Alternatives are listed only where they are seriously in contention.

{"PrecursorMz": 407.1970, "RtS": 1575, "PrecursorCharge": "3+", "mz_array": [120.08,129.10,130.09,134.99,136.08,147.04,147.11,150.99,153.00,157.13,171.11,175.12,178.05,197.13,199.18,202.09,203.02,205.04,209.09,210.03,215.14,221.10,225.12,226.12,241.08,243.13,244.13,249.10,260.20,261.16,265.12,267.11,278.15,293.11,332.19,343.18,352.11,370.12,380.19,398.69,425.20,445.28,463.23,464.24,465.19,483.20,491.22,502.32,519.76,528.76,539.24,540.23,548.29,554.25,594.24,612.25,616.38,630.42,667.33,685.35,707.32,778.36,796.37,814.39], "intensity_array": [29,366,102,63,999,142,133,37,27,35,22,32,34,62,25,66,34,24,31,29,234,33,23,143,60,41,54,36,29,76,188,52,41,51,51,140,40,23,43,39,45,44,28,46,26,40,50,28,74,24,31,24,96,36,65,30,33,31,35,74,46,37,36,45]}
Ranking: {"YEIEHCLANK": "firm, 99%"}
Modifications: none
Elemental formula: C53H82N14O17S
Calculated monoisotopic mass: 1218.5703 Da
Error: -0.9 ppm
Explained intensity: 69%
Backbone bonds with an ion: 9 of 9
Protein match: Alpha-2-macroglobulin (A2M, Q7SIH1)
Residues: 558-567
Measured neutral mass: 1218.569 Da
Residues the ladder does not order: none
Explained peaks: 129.10 [y1-18], 130.09 [y1-17], 136.08 [immonium Y], 147.11 [y1], 215.14 [int. EI-28], 225.12 [int. EI-18], 241.08 [int. HC], 243.13 [int. EI], 244.13 [y2-17], 249.10 [int. EH-18], 261.16 [y2], 265.12 [a2], 267.11 [int. EH], 293.11 [b2], 332.19 [y3], 343.18 [y6^2], 352.11 [int. EHC-18], 370.12 [int. EHC], 380.19 [int. IEH], 398.69 [y7-18^2], 425.20 [int. HCLA], 445.28 [y4], 464.24 [y8^2], 483.20 [int. IEHC], 519.76 [y9-18^2], 528.76 [y9^2], 548.29 [y5], 685.35 [y6], 814.39 [y7]

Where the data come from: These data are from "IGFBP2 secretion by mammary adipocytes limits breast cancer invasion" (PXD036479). Organism of origin: Homo sapiens. Sample details: material: conditioned medium; extract: GFP-trap immunoprecipitation after DTBP cross-linking. The proteins underwent trypsin digestion. For these measurements the instrument was Q Exactive HF and fragmentation was done by HCD.